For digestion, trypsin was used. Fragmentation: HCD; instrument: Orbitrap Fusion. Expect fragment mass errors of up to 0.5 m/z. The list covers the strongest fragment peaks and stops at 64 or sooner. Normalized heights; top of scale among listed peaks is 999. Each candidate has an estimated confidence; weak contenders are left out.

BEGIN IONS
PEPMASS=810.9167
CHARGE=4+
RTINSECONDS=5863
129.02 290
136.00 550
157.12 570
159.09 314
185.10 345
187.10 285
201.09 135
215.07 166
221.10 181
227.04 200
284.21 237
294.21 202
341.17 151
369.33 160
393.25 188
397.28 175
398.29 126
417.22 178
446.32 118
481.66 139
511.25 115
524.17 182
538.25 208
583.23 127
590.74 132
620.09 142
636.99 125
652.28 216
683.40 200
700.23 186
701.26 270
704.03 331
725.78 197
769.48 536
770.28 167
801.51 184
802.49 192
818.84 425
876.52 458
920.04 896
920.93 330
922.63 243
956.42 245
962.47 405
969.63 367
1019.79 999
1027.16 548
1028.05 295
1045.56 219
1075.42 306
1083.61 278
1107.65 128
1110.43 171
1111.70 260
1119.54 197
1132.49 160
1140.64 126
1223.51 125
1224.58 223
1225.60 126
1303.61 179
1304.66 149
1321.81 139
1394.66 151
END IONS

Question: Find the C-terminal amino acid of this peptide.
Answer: Lysine, K.

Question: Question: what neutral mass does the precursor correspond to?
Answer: The m/z less the proton mass (1.00728), all multiplied by 4, is 3239.638 Da.

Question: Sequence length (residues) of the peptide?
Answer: Residue count: 28.

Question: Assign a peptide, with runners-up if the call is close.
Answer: AIYSQRNELLDVSDVSETINSIREDVFK
Conf.: 99%

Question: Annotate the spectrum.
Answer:
ion	m/z
y1-H2O	129.02
imm Y	136.00
a2	157.12
b2	185.10
y2	294.21
y3	393.25
y6^2+	397.28
b4-H2O or b7^2+	417.22
b8^2+	481.66
b9^2+	538.25
b11^2+	652.28
b6-H2O	701.26
y13^2+	769.48
y14^2+	818.84
y15^2+	876.52
y16^2+	920.04
b8	962.47
y17^2+	969.63
y26^3+	1019.79
y18^2+	1027.16
b9	1075.42
y19^2+	1083.61
y9	1107.65
b22^2+	1224.58
b11	1303.61
b11 isotope	1304.66
y11	1321.81

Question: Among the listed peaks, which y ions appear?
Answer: y2, y3, y6, y9, y11, y13, y14, y15, y16, y17, y18, y19 and y26.

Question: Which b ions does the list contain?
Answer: b2, b8, b9, b11 and b22.

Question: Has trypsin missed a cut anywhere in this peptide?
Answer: 2 left uncut: after R6 and R23.

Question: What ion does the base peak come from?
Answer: m/z 1019.79: y26^3+, the last 26 residues (YSQRNELLDVSDVSETINSIREDVFK), charge 3+.